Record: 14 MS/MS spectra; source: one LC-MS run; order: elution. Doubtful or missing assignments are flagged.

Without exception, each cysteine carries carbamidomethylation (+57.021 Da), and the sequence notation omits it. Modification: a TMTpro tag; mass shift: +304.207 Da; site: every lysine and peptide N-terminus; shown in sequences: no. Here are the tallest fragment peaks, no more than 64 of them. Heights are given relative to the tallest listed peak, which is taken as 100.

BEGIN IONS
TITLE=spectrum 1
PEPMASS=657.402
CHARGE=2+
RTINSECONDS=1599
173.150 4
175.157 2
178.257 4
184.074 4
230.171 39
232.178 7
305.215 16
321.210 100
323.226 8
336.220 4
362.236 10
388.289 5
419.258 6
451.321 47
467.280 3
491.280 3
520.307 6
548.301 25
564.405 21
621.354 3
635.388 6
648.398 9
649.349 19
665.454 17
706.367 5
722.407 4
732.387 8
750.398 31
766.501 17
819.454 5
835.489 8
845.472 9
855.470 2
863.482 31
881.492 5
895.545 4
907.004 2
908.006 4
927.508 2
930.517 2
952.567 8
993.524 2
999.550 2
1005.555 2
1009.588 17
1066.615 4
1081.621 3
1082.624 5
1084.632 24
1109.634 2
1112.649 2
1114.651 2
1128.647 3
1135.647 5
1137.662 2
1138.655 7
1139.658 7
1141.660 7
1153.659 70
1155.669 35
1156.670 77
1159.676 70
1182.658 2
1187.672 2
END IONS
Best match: GGETTLK
Confidence: 0.99
Explained intensity: 34%
Interpreted peaks: y1 +K (451.321), y2 +L (564.405), y3 +T (665.454), y4 +T (766.501), y5 +E (895.545), y6 +G (952.567), b1 +G (362.236), b2 +G (419.258), b3 +E (548.301), b4 +T (649.349), b5 +T (750.398), b6 +L (863.482), b5-H2O (732.387), b6-H2O (845.472), a3 (520.307), a4 (621.354), a5 (722.407), a6 (835.489), prec-H2O(2+) (648.398), tag ion (305.215)

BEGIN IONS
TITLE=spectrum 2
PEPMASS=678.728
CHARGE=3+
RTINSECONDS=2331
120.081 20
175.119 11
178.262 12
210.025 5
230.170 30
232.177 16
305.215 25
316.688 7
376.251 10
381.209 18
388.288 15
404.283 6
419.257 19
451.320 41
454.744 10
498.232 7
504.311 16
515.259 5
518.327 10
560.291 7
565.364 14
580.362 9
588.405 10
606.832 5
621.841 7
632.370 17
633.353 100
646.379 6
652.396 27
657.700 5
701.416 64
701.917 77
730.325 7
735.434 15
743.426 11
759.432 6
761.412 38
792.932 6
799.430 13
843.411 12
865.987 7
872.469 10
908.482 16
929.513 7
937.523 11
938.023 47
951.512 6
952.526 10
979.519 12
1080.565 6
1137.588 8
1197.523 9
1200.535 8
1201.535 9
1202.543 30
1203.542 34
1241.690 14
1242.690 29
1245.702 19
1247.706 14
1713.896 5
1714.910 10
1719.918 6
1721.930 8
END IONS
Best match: NVDPKEYEK
Confidence: 0.99
Explained intensity: 35%
Interpreted peaks: y1 +K (451.320), y2 +E (580.362), y3 +Y (743.426), y4 +E (872.469), y6(2+) +PK (701.416), b1 +N (419.257), b2 +V (518.327), b3 +D (633.353), b6(2+) +PKE (646.379), int. PKEYE (951.512), tag ion (305.215), y6(2+) M+1 (701.917)
Likely also present: AQQEFATGVM(+15.99)SNK, 3+, precursor 679.03. Ions: b2 (504.311), y2 (565.364), b3 (632.370), y3 (652.396), b4 (761.412), y4 (799.430), b5 (908.482), b6 (979.519), b7 (1080.565), b8 (1137.588)

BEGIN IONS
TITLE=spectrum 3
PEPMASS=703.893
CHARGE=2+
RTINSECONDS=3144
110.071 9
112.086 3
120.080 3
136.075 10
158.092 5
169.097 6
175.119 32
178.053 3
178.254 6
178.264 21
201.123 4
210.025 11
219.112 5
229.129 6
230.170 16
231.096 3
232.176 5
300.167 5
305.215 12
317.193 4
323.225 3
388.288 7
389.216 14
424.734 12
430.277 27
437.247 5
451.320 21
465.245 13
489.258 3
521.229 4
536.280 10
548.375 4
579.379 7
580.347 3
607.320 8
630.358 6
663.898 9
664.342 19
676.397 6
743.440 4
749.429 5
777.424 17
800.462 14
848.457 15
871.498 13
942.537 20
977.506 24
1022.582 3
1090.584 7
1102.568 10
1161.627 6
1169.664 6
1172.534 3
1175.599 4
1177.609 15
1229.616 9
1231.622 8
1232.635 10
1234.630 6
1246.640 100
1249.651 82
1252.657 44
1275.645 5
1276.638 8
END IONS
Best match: CAAGLAELAAR
Confidence: 0.99
Explained intensity: 35%
Interpreted peaks: y1 +R (175.119), y3 +AA (317.193), y4 +L (430.277), y6 +AE (630.358), y7 +L (743.440), y8 +G (800.462), y9 +A (871.498), y10 +A (942.537), b1 +C (465.245), b2 +A (536.280), b3 +A (607.320), b4 +G (664.342), b5 +L (777.424), b6 +A (848.457), b7 +E (977.506), b8 +L (1090.584), b9 +A (1161.627), y1-NH3 (158.092), y2-NH3 (229.129), y3-NH3 (300.167), a1 (437.247), a5 (749.429), immonium R-NH3 (112.086), tag ion (305.215)

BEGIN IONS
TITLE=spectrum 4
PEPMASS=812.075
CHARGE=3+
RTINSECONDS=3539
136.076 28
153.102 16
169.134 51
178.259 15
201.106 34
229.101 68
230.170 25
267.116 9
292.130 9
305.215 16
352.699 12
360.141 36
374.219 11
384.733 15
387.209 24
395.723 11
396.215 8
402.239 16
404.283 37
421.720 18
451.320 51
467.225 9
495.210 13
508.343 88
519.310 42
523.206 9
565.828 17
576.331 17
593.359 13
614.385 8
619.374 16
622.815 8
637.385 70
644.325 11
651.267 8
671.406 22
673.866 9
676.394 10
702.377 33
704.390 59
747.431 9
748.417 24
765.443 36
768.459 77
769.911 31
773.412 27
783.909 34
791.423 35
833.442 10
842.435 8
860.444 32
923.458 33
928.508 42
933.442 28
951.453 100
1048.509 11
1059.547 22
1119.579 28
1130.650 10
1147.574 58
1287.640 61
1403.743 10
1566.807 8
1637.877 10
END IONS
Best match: VDGQSCPVPMMYQEGK
Confidence: 0.99
Explained intensity: 66%
Interpreted peaks: y1 +K (451.320), y2 +G (508.343), y3 +E (637.385), y4 +Q (765.443), y5 +Y (928.508), y6 +M (1059.547), y8 +PM (1287.640), y8(2+) (644.325), b1 +V (404.283), b2 +D (519.310), b3 +G (576.331), b4 +Q (704.390), b5 +S (791.423), b6 +C (951.453), b7 +P (1048.509), b8 +V (1147.574), y3-H2O (619.374), y4-H2O (747.431), y4-NH3 (748.417), y4-H2O(2+) (374.219), b5-H2O (773.412), b6-H2O (933.442), a4 (676.394), a6 (923.458), a8 (1119.579), int. PM-CO (201.106), int. PM (229.101), int. YQ (292.130), int. PMM (360.141), int. PMMY (523.206), int. PMMYQ (651.267), immonium Y (136.076), tag ion (305.215)

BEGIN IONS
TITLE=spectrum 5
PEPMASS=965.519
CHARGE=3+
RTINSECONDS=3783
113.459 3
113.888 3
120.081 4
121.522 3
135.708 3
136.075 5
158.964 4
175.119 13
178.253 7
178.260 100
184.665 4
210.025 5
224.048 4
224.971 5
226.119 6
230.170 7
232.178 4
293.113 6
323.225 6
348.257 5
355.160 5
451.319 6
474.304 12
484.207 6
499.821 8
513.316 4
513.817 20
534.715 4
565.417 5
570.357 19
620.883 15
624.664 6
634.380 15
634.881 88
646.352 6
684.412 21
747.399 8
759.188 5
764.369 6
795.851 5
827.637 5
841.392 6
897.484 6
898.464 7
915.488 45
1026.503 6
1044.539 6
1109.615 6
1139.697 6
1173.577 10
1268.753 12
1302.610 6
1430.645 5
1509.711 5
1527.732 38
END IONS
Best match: KASMLEVPGAEEEPATGDLVSR
Confidence: 0.99
Explained intensity: 55%
Interpreted peaks: y1 +R (175.119), y4 +LVS (474.304), y6 +GD (646.352), y7 +T (747.399), y9 +PA (915.488), y10 +E (1044.539), y11 +E (1173.577), y12 +E (1302.610), y15 +PGA (1527.732), y15(2+) (764.369), b4(2+) (513.817), b5(2+) +L (570.357), b6 +E (1268.753), b6(2+) (634.881), b7(2+) +V (684.412), y9-H2O (897.484), y9-NH3 (898.464), y15-H2O (1509.711), int. PGA (226.119), int. PGAE (355.160), int. PGAEE (484.207)

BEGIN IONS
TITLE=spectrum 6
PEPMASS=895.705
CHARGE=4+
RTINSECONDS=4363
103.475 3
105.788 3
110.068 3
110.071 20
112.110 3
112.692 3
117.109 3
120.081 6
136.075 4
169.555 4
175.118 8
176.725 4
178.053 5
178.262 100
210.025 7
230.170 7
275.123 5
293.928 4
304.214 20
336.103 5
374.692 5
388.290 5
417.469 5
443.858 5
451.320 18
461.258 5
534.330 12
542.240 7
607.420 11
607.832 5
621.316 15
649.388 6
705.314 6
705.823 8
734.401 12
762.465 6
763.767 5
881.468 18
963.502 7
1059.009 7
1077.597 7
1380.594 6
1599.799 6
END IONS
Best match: SNDLFPVHHLDNNEFCPGDFVVDKR
Confidence: 0.90
Explained intensity: 33%
Interpreted peaks: y1 +R (175.118), y2 +K (607.420), y2(2+) (304.214), y6(2+) (534.330), b3 +SND (621.316), b4 +L (734.401), b5 +F (881.468), b7 +PV (1077.597), b8(2+) +H (607.832), immonium H (110.071), immonium F (120.081)

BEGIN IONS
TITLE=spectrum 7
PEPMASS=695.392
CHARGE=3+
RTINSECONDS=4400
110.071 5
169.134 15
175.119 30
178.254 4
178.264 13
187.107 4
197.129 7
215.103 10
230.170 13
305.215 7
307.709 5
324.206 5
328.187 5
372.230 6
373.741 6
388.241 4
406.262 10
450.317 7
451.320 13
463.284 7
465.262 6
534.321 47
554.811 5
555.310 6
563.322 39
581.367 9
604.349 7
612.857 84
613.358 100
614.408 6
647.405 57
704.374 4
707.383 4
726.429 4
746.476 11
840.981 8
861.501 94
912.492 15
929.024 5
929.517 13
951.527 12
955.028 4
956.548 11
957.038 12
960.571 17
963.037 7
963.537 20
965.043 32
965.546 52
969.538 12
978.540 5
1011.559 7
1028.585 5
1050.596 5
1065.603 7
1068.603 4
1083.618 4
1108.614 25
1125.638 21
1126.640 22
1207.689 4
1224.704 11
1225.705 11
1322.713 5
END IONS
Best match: LAEPHSPFRVELQTR
Confidence: 0.60
Other contenders: something else, 0.40
Interpreted peaks: y1 +R (175.119), b12(2+) (840.981), b9-NH3 (1322.713), immonium H (110.071), tag ion (305.215)

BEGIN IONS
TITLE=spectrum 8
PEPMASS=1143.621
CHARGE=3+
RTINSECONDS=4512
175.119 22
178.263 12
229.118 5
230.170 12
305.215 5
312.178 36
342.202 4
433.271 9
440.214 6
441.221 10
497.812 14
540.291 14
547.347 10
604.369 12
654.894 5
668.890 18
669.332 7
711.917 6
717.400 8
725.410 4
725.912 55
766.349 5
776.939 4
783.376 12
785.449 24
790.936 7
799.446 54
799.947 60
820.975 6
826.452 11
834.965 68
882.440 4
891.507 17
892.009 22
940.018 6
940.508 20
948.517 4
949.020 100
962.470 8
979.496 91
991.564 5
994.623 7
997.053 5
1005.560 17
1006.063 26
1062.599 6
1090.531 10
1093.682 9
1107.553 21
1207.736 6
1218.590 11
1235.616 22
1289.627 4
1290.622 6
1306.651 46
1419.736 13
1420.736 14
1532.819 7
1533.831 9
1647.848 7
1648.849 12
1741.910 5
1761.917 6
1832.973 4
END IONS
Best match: QKEVNENFAIDLIAQQPVNEVEHR
Confidence: 0.99
Explained intensity: 90%
Interpreted peaks: y1 +R (175.119), y2 +H (312.178), y3 +E (441.221), y4 +V (540.291), y5 +E (669.332), y6 +N (783.376), y7 +V (882.440), y8 +P (979.496), y9 +Q (1107.553), y10 +Q (1235.616), y11 +A (1306.651), y12 +I (1419.736), y13 +L (1532.819), y14 +D (1647.848), b1 +Q (433.271), b3 +KE (994.623), b3(2+) (497.812), b4 +V (1093.682), b4(2+) (547.347), b5 +N (1207.736), b5(2+) (604.369), b6(2+) +E (668.890), b7(2+) +N (725.912), b8(2+) +F (799.446), b9(2+) +A (834.965), b10(2+) +I (891.507), b11(2+) +D (949.020), b12(2+) +L (1005.560), y6-NH3 (766.349), y8-NH3 (962.470), y9-NH3 (1090.531), y10-NH3 (1218.590), y11-NH3 (1289.627), b7-NH3(2+) (717.400), b8-NH3(2+) (790.936), b9-NH3(2+) (826.452), b11-H2O(2+) (940.018), b11-NH3(2+) (940.508), b12-NH3(2+) (997.053), int. EV (229.118), int. IDL (342.202), int. PVNE (440.214), tag ion (305.215), b8(2+) M+1 (799.947), b10(2+) M+1 (892.009), b12(2+) M+1 (1006.063), y11-NH3 M+1 (1290.622), y12 M+1 (1420.736), y13 M+1 (1533.831), y14 M+1 (1648.849)

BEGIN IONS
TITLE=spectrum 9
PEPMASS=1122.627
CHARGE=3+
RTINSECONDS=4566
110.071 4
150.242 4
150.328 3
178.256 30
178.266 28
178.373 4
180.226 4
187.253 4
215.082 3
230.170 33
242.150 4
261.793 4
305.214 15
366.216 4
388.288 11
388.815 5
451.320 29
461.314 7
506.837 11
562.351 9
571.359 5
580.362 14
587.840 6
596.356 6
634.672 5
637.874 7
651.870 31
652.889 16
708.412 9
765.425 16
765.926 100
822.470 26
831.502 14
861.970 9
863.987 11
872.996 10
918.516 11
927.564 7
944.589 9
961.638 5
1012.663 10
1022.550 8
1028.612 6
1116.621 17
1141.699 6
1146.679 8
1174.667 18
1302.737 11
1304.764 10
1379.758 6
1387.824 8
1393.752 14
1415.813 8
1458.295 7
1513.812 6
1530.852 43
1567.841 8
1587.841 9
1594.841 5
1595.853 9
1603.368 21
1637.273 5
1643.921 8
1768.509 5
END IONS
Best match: RIQEITEQLDITTSEYEKEK
Confidence: 0.99
Explained intensity: 69%
Interpreted peaks: y1 +K (451.320), y2 +E (580.362), y3 +K (1012.663), y3(2+) (506.837), y4 +E (1141.699), y4(2+) (571.359), y5 +Y (1304.764), y5(2+) (652.889), y9(2+) (861.970), y10(2+) +I (918.516), b1 +R (461.314), b4 +IQE (831.502), b5 +I (944.589), b7 +TE (1174.667), b7(2+) (587.840), b8 +Q (1302.737), b8(2+) (651.870), b9 +L (1415.813), b9(2+) (708.412), b10 +D (1530.852), b10(2+) (765.926), b11 +I (1643.921), b11(2+) (822.470), b12(2+) +T (872.996), b18(2+) (1393.752), b19(2+) +E (1458.295), y2-H2O (562.351), b5-NH3 (927.564), b6-NH3 (1028.612), b10-NH3 (1513.812), b12-H2O(2+) (863.987), b15-H2O(2+) (1022.550), a7 (1146.679), a9 (1387.824), prec-H2O(3+) (1116.621), int. IQ (242.150), tag ion (305.214)

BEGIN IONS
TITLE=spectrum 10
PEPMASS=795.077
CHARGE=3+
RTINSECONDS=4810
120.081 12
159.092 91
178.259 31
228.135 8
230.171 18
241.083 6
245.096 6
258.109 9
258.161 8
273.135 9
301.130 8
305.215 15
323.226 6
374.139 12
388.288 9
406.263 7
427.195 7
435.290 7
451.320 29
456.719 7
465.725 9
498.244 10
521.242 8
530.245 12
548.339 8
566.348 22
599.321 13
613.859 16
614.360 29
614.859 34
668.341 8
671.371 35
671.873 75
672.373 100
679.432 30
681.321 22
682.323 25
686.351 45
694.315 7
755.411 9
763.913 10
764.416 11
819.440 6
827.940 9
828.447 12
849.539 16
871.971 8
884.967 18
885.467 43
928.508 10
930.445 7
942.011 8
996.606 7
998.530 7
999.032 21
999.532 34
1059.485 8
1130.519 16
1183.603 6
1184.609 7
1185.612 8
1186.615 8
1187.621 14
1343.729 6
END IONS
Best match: YMSPM(+15.99)EAQEFGILDK
Confidence: 0.99
Explained intensity: 21%
Interpreted peaks: y1 +K (451.320), y2 +D (566.348), y3 +L (679.432), y5 +GI (849.539), y6 +F (996.606), b2 +YM (599.321), b3 +S (686.351), b5 +PM(+15.99) (930.445), b6 +E (1059.485), b7 +A (1130.519), y2-H2O (548.339), b3-H2O (668.341), immonium F (120.081), tag ion (305.215)

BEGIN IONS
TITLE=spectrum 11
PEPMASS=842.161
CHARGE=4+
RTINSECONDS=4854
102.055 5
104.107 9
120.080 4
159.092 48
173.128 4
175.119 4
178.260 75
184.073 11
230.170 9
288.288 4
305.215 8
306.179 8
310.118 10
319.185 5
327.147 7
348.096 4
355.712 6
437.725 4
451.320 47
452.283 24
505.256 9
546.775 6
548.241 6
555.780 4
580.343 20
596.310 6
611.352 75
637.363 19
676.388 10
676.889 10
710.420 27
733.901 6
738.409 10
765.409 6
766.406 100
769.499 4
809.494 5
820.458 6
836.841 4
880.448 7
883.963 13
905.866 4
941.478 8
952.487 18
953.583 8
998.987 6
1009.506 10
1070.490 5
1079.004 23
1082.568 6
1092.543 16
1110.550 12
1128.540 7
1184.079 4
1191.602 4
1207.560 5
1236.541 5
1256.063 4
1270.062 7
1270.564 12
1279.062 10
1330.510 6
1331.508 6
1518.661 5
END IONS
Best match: FQGEWGTVCDDNWDLRDASVVCK
Confidence: 0.99
Explained intensity: 69%
Interpreted peaks: y1 +K (451.320), y2 +C (611.352), y2(2+) (306.179), y3 +V (710.420), y3(2+) (355.712), y4 +V (809.494), y9(2+) (676.388), y10(2+) +D (733.901), y12(2+) +NW (883.963), y13(2+) +D (941.478), y14(2+) +D (998.987), y15(2+) +C (1079.004), y16(2+) +V (1128.540), b1 +F (452.283), b2 +Q (580.343), b3 +G (637.363), b4 +E (766.406), b5 +W (952.487), b6 +G (1009.506), b7 +T (1110.550), b19(2+) (1279.062), y15-NH3(2+) (1070.490), b7-H2O (1092.543), b8-H2O (1191.602), b19-H2O(2+) (1270.062), b19-NH3(2+) (1270.564), a4 (738.409), immonium E (102.055), immonium F (120.080), immonium W (159.092), tag ion (305.215), y9(2+) M+1 (676.889)

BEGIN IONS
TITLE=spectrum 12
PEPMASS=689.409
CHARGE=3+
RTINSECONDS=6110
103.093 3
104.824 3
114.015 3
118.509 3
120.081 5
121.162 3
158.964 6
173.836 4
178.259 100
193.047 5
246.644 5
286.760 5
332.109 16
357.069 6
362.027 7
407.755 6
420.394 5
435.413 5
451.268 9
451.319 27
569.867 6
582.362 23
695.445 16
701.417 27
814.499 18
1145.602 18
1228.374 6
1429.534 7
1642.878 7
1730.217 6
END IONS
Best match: APEVLSEDILLMK
Confidence: 0.99
Explained intensity: 40%
Interpreted peaks: y1 +K (451.319), y2 +M (582.362), y3 +L (695.445), b4 (701.417), b5 +L (814.499), b8 +SED (1145.602), int. SED (332.109)

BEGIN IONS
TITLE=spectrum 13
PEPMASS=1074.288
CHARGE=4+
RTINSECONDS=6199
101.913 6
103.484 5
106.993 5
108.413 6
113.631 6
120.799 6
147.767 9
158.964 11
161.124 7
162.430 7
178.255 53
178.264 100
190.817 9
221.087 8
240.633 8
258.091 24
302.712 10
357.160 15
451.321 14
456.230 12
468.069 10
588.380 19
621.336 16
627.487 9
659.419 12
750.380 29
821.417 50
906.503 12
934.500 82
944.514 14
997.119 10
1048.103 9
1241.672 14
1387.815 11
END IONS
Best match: GQMEAIPCVVGDEEVWTSDIQYQLSPFNHAHK
Confidence: 0.90
Explained intensity: 44%
Interpreted peaks: y1 +K (451.321), y2 +H (588.380), y3 +A (659.419), y8 (1241.672), b3 +GQM (621.336), b4 +E (750.380), b5 +A (821.417), b6 +I (934.500), a6 (906.503), int. PCV (357.160), int. PCVV (456.230)

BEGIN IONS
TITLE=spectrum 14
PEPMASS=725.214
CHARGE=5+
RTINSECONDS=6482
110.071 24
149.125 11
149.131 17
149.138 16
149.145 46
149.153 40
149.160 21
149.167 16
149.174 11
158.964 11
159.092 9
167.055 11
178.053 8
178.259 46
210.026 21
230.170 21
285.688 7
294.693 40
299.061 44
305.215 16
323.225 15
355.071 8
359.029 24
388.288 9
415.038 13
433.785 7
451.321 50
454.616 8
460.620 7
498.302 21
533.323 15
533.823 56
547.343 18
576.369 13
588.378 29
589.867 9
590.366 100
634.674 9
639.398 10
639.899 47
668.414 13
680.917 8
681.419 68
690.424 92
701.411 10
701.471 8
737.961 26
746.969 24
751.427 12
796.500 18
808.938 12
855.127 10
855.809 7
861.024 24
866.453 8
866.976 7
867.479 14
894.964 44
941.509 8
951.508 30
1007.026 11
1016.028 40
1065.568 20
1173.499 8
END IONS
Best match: EKEAIVTLVELGDDWERTEVLHK
Confidence: 0.99
Explained intensity: 60%
Interpreted peaks: y1 +K (451.321), y2 +H (588.378), y2(2+) (294.693), y3 +L (701.471), y9(2+) (751.427), y10(2+) +D (808.938), y11(2+) +D (866.453), y12(2+) +G (894.964), y13(2+) +L (951.508), y13(3+) (634.674), y14(2+) +E (1016.028), y15(2+) +V (1065.568), b2(2+) +EK (433.785), b3(2+) +E (498.302), b4(2+) +A (533.823), b5(2+) +I (590.366), b6(2+) +V (639.899), b7(2+) +T (690.424), b8(2+) +L (746.969), b9(2+) +V (796.500), b10(2+) +E (861.024), b19(3+) (941.509), y14-H2O(2+) (1007.026), b7-H2O(2+) (681.419), b8-H2O(2+) (737.961), immonium H (110.071), immonium W (159.092), tag ion (305.215)

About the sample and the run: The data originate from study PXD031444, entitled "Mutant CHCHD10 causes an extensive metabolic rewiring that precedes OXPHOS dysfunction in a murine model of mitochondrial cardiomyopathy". The origin of the sample is Mus musculus. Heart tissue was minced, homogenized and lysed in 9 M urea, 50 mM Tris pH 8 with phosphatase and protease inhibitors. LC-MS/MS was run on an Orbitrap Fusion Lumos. The sample: material: heart. Peptides were produced with trypsin as the protease. MS/MS on Orbitrap Fusion Lumos, fragmentation by HCD.